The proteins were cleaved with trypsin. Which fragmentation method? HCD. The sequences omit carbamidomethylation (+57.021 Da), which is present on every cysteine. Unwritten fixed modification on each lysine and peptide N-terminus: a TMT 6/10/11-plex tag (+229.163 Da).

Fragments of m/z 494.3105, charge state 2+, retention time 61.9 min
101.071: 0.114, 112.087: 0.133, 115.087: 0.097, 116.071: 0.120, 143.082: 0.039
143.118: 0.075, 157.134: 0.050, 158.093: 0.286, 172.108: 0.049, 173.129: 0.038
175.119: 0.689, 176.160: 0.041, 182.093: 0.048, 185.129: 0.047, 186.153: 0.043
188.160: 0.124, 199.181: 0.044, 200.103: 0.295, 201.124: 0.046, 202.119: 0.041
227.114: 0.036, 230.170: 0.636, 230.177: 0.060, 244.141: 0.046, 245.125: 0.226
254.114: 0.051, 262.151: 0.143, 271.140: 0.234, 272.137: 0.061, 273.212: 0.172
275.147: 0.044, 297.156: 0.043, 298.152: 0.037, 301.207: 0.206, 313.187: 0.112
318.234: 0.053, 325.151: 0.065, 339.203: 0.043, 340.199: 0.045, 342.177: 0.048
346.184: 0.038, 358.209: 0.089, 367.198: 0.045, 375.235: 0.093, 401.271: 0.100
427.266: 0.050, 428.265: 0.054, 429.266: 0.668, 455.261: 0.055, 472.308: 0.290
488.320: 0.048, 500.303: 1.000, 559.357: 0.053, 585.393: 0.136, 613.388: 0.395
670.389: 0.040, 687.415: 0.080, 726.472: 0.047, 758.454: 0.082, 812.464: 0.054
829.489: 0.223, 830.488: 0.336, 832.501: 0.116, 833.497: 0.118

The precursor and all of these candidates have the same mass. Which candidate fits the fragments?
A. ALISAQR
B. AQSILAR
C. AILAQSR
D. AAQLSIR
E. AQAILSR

E
How many b and y ions does each candidate match? 3 for A, 5 for B, 5 for C, 7 for D and 11 for E.

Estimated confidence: secure
Fragment ions: 101.07 (Q immonium), 112.09 (R-NH3 immonium), 157.13 (AI-CO internal), 158.09 (y1-NH3), 172.11 (QA-CO internal), 173.13 (LS-CO internal), 175.12 (y1), 185.13 (AI internal), 200.10 (QA internal), 201.12 (LS internal), 230.17 (whole tag), 244.14 (y2-H2O), 245.13 (y2-NH3), 262.15 (y2), 273.21 (a1), 301.21 (b1), 313.19 (QAI internal), 358.21 (y3-NH3), 375.24 (y3), 401.27 (a2), 429.27 (b2), 472.31 (a3), 488.32 (y4), 500.30 (b3), 559.36 (y5), 585.39 (a4), 613.39 (b4), 670.39 (y6-NH3), 687.42 (y6), 726.47 (b5)